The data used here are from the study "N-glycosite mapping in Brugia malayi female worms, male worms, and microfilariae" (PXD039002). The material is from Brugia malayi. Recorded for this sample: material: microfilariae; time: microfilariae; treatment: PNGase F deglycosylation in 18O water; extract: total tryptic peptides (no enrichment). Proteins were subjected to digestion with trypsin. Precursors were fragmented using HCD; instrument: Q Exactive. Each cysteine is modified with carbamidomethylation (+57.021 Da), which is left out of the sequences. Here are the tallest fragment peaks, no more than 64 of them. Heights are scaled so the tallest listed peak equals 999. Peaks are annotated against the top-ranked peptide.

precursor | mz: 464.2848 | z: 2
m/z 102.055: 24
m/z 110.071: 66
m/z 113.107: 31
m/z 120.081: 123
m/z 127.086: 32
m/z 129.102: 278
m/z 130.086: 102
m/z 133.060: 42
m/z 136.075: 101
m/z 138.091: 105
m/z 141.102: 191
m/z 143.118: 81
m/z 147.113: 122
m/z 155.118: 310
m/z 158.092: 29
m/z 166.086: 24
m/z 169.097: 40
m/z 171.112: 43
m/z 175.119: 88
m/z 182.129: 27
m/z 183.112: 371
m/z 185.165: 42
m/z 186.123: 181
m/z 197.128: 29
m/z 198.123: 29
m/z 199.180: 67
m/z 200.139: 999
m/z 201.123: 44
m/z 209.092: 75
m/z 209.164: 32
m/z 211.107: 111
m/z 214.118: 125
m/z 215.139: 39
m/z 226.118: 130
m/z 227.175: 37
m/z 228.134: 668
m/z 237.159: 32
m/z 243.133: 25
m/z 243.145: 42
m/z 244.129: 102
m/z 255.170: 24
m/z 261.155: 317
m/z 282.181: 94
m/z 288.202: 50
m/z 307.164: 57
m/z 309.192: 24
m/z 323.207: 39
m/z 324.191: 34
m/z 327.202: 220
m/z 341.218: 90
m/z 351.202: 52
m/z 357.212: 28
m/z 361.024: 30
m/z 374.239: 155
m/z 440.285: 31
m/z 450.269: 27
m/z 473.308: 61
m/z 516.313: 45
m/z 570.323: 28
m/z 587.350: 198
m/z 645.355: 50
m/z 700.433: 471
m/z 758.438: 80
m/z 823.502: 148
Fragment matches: 147.113 (y1 +K) | 261.155 (y2 +N) | 374.239 (y3 +I) | 473.308 (y4 +V) | 237.159 (y4^2+) | 587.350 (y5 +N) | 700.433 (y6 +L) | 228.134 (b2 +NL) | 341.218 (b3 +L) | 129.102 (y1-18) | 130.086 (y1-17) | 243.145 (y2-18) | 244.129 (y2-17) | 357.212 (y3-17) | 570.323 (y5-17) | 211.107 (b2-17) | 323.207 (b3-18) | 324.191 (b3-17) | 200.139 (a2) | 186.123 (NV-28 internal) | 199.180 (LL-28 internal) | 214.118 (NV internal) | 227.175 (LL internal) | 327.202 (LNV internal) | 440.285 (LLNV internal)
Assignment: NLLNVINK
Estimated probability: 99%
Chemical formula: C41H74N12O12
Error: +0.1 ppm
Matched intensity: 61%
Bonds covered: 6 of 7
Protein: Methionine aminopeptidase 2 (bma-map-2, A0A0H5SJL5)
Taxon: Brugia malayi
Precursor neutral mass: 926.555 Da
Residues whose order the peaks leave open: N1-L2